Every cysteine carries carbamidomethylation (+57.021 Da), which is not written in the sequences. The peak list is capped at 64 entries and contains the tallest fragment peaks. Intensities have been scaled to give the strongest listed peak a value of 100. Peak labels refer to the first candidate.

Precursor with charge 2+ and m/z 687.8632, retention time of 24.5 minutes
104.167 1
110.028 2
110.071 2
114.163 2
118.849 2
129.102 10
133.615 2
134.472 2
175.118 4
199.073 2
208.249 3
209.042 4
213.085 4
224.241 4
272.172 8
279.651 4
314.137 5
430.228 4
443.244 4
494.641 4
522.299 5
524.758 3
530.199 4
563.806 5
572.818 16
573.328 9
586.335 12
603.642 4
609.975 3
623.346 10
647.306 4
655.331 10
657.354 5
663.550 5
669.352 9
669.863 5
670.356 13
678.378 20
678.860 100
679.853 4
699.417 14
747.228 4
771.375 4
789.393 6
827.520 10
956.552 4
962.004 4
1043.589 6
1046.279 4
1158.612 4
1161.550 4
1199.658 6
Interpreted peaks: y1 = 175.12 | y2 = 272.17 | y5 = 586.34 | y6 = 699.42 | y7 = 827.52 | y8 = 956.55 | y9 = 1043.59 | y9^2+ = 522.30 | y10^2+ = 572.82 | y11^2+ = 623.35 | b7 = 789.39 | y10-H2O^2+ = 563.81 | b2-H2O = 213.09 | b3-H2O = 314.14 | parent-H2O^2+ = 678.86
Proposed sequence: ETTSEKLSNLPR - confident, 99%
Modifications: none | Error: -2.3 ppm | Observed mass: 1373.712 Da | Order not fixed by the main ion series: S8-L10

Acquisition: Conditions of this sample: run type: standard. The data were collected using HCD fragmentation. Material: synthetic peptides.